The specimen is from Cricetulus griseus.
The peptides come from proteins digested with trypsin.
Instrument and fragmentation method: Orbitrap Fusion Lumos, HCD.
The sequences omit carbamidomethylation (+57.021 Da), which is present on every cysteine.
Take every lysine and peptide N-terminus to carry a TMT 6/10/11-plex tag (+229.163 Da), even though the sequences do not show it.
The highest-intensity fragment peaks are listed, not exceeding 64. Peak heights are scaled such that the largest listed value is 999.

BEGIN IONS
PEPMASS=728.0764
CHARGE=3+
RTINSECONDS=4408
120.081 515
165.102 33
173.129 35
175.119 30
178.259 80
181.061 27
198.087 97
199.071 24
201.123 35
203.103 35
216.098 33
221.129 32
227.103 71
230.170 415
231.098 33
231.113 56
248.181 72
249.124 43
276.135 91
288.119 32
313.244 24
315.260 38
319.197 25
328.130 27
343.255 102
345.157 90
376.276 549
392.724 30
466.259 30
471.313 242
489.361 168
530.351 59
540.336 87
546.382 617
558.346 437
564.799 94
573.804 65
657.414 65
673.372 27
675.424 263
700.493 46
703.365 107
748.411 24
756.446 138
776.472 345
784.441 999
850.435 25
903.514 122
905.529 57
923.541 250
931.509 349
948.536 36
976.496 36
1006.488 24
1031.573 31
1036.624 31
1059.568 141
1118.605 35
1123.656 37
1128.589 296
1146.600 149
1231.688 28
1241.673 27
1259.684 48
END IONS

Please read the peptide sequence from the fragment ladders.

The precursor ion (m/z 728.0764, charge 3+) has a neutral mass of 2181.207 Da.

y series (read from the C-terminus; start 19.018, water plus a proton):
y1 376.276: +357.258 = K(+229.16)
y2 489.361: +113.085 = L/I
y3 546.382: +57.021 = G
y4 675.424: +129.042 = E
y5 776.472: +101.048 = T
y6 923.541: +147.069 = F
y7 1036.624: +113.083 = L/I
y8 1123.656: +87.032 = S
Delta (MH+ - last y): 1058.56 = an unresolved gap

The b-ion series, read from the N-terminus, with a start of 1.007 (one proton):
b1 343.255: +342.248 = L/I with the terminal +229.16
b2 471.313: +128.058 = Q
b3 558.346: +87.033 = S
b5 784.441: +226.095 = a gap that may be E + P (this step gives no order)
b6 931.509: +147.068 = F
b7 1059.568: +128.059 = Q
b8 1146.600: +87.032 = S
b9 1259.684: +113.084 = L/I

Sequence with mass gaps: LQS<gap 226.095>FQSLFTEGLK. Any L could be I.

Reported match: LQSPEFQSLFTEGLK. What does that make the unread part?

PE accounts for the 226.095 gap (calc. 226.095).
Whole peptide: calculated 2181.209 Da, measured 2181.207.

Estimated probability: 99%
Fragment assignments:
120.081 immonium F
173.129 int. SL-CO
198.087 int. QS-H2O
201.123 int. SL
203.103 int. TE-CO
216.098 int. QS
221.129 int. FT-CO
227.103 int. PE
230.170 tag ion
231.098 int. TE
231.113 int. FT-H2O
249.124 int. FT
276.135 int. FQ
288.119 int. TEG
315.260 a1
343.255 b1
376.276 y1
471.313 b2
489.361 y2
530.351 a3
540.336 b3-H2O
546.382 y3
558.346 b3
657.414 y4-H2O
675.424 y4
756.446 a5
776.472 y5
784.441 b5
903.514 a6
905.529 y6-H2O
923.541 y6
931.509 b6
1031.573 a7
1036.624 y7
1059.568 b7
1118.605 a8
1123.656 y8
1128.589 b8-H2O
1146.600 b8
1231.688 a9
1241.673 b9-H2O
1259.684 b9